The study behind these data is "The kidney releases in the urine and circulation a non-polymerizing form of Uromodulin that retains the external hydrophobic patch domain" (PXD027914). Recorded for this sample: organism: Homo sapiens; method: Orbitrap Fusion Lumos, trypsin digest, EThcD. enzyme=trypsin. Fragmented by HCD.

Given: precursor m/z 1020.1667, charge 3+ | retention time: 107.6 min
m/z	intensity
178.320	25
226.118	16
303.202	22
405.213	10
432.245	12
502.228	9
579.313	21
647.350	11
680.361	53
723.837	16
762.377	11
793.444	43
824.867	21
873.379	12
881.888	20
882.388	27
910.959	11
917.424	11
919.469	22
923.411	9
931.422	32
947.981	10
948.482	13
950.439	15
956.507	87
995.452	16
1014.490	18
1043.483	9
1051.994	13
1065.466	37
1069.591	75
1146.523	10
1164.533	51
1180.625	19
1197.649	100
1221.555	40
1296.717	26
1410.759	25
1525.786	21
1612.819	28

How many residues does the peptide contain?
It contains 27 residues.

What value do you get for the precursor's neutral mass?
With 1.00728 as the proton mass, (m/z − 1.00728) × 3 = 3057.478 Da.

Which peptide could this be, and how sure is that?
KEFNKDGMDVGPQSDNVQLYITFEGVK, probability 0.99

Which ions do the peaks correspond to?
y3 +GVK (303.20) | y4 +E (432.25) | y5 +F (579.31) | y6 +T (680.36) | y7 +I (793.44) | y8 +Y (956.51) | y9 +L (1069.59) | y10 +Q (1197.65) | y11 +V (1296.72) | y12 +N (1410.76) | y13 +D (1525.79) | y14 +S (1612.82) | y16++ +PQ (919.47) | y17++ +G (947.98) | b3 +KEF (405.21) | b5 +NK (647.35) | b6 +D (762.38) | b8 +GM (950.44) | b9 +D (1065.47) | b10 +V (1164.53) | b11 +G (1221.56) | b13++ +PQ (723.84) | b15++ +SD (824.87) | b16++ +N (881.89) | b17++ +V (931.42) | b18++ +Q (995.45) | b19++ +L (1051.99) | y10-NH3 (1180.63) | y16-NH3++ (910.96) | b4-NH3 (502.23) | b10-H2O (1146.52) | b16-NH3++ (873.38) | b19-NH3++ (1043.48) | parent-NH3+++ (1014.49) | int(PQ) (226.12) | b16++ iso1 (882.39) | y17++ iso1 (948.48)

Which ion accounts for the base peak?
mz=1197.649; ion=y10; description=the last 10 residues (QLYITFEGVK), charge 1+

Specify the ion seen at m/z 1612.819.
The ion at m/z 1612.819 is y14, corresponding to the last 14 residues (SDNVQLYITFEGVK), charge 1+.

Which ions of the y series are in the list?
y3, y4, y5, y6, y7, y8, y9, y10, y11, y12, y13, y14, y16 and y17.